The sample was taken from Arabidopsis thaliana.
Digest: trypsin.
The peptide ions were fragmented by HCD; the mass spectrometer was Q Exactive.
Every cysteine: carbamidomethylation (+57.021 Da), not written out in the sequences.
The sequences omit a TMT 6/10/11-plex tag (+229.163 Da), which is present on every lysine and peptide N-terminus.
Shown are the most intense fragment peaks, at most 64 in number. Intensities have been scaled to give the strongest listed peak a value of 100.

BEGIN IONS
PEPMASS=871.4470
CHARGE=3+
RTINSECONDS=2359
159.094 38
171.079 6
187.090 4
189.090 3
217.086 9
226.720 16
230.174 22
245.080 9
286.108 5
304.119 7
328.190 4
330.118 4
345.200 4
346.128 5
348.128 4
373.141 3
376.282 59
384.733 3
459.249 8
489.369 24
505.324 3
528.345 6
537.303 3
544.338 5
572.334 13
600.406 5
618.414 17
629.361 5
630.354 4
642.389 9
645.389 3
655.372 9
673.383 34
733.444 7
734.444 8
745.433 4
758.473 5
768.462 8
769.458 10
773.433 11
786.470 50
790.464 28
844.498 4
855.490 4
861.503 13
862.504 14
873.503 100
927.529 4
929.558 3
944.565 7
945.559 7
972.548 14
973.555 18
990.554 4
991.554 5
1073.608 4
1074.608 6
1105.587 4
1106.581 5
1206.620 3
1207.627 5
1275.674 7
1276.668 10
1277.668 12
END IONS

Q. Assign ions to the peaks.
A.
y1 +K: 376.282
y2 +I: 489.369
y3 +E: 618.414
y4 +D: 733.444
y5 +G: 790.464
y6 +A: 861.503
y7 +E: 990.554
y8 +D: 1105.587
y9 +T: 1206.620
b1 +D: 345.200
b2 +N: 459.249
b3 +L: 572.334
b4 +T: 673.383
b5 +L: 786.470
b6 +W: 972.548
b7 +T: 1073.608
b9 +SD: 1275.674
y3-18: 600.406
y5-17: 773.433
b4-18: 655.372
b5-18: 768.462
a3: 544.338
a4: 645.389
a5: 758.473
a6: 944.565
int TS-18: 171.079
int TS: 189.090
int TD: 217.086
int DE: 245.080
int TSD-18: 286.108
int TSD: 304.119
int DMT-18: 330.118
int TDE: 346.128
int DMT: 348.128
int DEAG: 373.141
immonium W: 159.094
tag ion: 230.174
y6 M+1: 862.504
a6 M+1: 945.559
y8 M+1: 1106.581
y9 M+1: 1207.627

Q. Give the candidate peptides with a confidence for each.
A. DNLTLWTSDMTDEAGDEIK
Estimated confidence: 0.99
Next best: none close